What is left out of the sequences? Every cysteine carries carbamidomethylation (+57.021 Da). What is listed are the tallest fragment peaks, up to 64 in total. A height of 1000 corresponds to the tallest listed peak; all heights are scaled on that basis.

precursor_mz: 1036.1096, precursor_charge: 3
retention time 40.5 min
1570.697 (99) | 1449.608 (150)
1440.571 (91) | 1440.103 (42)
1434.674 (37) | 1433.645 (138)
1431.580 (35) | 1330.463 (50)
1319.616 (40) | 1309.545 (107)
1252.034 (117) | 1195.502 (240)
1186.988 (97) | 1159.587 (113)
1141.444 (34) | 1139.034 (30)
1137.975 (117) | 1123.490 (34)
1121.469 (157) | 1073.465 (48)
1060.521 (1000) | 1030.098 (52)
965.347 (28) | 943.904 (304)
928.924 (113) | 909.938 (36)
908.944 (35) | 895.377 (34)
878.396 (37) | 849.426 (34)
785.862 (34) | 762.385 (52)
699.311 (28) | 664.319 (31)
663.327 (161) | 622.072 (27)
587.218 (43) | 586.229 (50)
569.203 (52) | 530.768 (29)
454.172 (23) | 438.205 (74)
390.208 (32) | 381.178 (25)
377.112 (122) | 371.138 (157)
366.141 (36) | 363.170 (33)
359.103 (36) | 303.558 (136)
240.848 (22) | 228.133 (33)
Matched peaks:
390.208	y3
663.327	y5
762.385	y6
849.426	y7
1060.521	y9
530.768	y9²⁺
1159.587	y10
1319.616	y11
1433.645	y12
1570.697	y13
785.862	y13²⁺
878.396	y15²⁺
928.924	y16²⁺
1073.465	y18²⁺
1137.975	y19²⁺
1195.502	y20²⁺
1252.034	y21²⁺
1309.545	y22²⁺
1440.103	y24²⁺
228.133	b2
1186.988	y20-NH3²⁺
1431.580	y24-NH3²⁺
371.138	b3-NH3
586.229	b5-H2O
587.218	b5-NH3
699.311	b6-H2O
965.347	b16-H2O²⁺
1030.098	precursor-H2O³⁺
359.103	internal CTD-H2O
377.112	internal CTD
Rank 1: QVCTDIN[Deamidated]ECETGQHNCVPNSVCINTR
Certainty: 0.99
Mods: deamidation on N7; Monoisotopic mass: 3105.3009 Da; Mass error: +2.0 ppm; Explained intensity: 69%; Bonds covered: 17 of 25; Protein match: Cartilage oligomeric matrix protein (COMP, P49747); Taxon: Homo sapiens

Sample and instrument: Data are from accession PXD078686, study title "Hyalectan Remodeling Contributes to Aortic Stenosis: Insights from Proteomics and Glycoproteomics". This one is from Homo sapiens. Sample details: material: aortic valve leaflet; extract: 4 M guanidine hydrochloride extract (core matrisome), deglycosylated. Digestion was done with trypsin. The spectra come from Q Exactive HF, and fragmentation was by HCD.